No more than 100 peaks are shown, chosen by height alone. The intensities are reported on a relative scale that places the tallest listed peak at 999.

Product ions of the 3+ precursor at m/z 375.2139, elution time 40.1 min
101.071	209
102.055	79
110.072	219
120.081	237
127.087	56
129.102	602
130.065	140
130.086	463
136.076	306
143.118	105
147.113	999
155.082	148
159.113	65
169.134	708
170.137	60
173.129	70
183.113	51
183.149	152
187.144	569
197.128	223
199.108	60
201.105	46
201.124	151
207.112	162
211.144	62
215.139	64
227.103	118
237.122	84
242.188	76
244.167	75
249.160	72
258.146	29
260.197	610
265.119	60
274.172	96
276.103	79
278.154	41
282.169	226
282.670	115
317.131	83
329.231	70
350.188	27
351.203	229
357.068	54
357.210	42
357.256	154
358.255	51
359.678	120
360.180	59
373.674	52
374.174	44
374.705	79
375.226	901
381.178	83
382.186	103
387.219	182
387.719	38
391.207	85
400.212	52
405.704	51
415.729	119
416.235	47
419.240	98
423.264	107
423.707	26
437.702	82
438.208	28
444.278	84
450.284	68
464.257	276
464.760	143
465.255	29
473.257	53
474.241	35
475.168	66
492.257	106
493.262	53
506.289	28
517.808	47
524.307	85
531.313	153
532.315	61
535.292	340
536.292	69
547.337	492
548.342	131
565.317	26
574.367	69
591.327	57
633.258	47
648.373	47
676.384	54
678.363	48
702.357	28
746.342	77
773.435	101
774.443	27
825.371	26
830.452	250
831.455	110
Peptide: PVPGPEPFRK
Confidence: confident, 99%
Modified residues: none; Formula: C53H82N14O13; Monoisotopic mass: 1122.6186 Da; Error: +1.1 ppm; Matched intensity: 41%; Cleavages seen: 7 of 9; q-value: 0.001; Measured neutral mass: 1122.620 Da
Ion assignments: immonium E 102.06; immonium F 120.08; y1-H2O 129.10; y1-NH3 130.09; y1 147.11; a2 169.13; a2 iso1 170.14; b2 197.13; y4²⁺ 274.17; b4 351.20; int(EPF) 374.17; int(PGPE) 381.18; y6²⁺ 387.22; y6²⁺ iso1 387.72; y7²⁺ 415.73; y3 450.28; y8²⁺ 464.26; y8²⁺ iso1 464.76; y4 547.34; y4 iso1 548.34; y5 676.38; y6 773.44; y6 iso1 774.44; y7 830.45; y7 iso1 831.46

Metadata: Sample origin: Mus musculus. The sample: strain: C57BL/10J; extract: SDS lysate, MED FASP LysC and trypsin digest. The enzyme used for digestion was trypsin. These are HCD spectra acquired on Q Exactive HF.